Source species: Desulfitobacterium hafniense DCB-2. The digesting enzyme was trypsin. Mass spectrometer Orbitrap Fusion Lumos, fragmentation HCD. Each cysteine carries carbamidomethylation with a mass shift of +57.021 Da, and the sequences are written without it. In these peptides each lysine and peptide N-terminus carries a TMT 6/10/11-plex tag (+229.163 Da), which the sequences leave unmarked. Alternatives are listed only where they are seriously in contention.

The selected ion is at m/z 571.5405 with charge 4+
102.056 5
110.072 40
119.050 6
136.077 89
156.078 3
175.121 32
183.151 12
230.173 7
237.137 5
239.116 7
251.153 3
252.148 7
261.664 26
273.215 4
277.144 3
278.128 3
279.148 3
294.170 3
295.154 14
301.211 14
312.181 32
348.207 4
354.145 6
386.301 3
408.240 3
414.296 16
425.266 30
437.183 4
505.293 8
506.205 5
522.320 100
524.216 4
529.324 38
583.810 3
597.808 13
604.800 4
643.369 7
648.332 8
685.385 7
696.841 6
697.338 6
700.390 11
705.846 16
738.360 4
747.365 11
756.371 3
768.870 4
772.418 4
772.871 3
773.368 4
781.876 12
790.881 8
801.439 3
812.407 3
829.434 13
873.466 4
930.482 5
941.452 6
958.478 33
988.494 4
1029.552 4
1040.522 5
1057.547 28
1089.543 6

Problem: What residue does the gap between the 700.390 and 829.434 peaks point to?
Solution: A residue mass of 129.043, that of glutamate (E), matches the observed gap of 129.044.

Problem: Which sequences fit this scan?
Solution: AIDNGEEVHTDTSYPIHR, near certain

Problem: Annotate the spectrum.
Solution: 522.32 y4, 136.08 immonium Y, 110.07 immonium H, 529.32 b3, 958.48 b7, 175.12 y1, 312.18 y2, 425.27 y3, 1057.55 b8, 261.66 y4 2+, 414.30 b2, 705.85 b11 2+, 301.21 b1, 295.15 y2-NH3, 597.81 b9 2+, 829.43 b6, 700.39 b5, 747.37 b12-H2O 2+, 790.88 b13-H2O 2+, 505.29 y4-NH3, 648.33 b10 2+, 643.37 b4, 239.12 internal-HT, 230.17 tag ion, 685.39 y5, 1089.54 y9, 697.34 b11-NH3 2+, 696.84 b11-H2O 2+, 354.15 internal-HTD, 941.45 b7-NH3, 1040.52 b8-NH3, 237.14 internal-VH, 930.48 a7, 102.06 immonium E, 873.47 y7, 348.21 internal-PIH, 988.49 y8, 273.22 a1, 604.80 y10-H2O 2+, 1029.55 a8, 772.42 y6, 386.30 a2, 756.37 b12 2+, 251.15 internal-IH, 801.44 a6, 408.24 y3-NH3, 294.17 y2-H2O, 812.41 b6-NH3

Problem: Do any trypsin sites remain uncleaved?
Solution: None.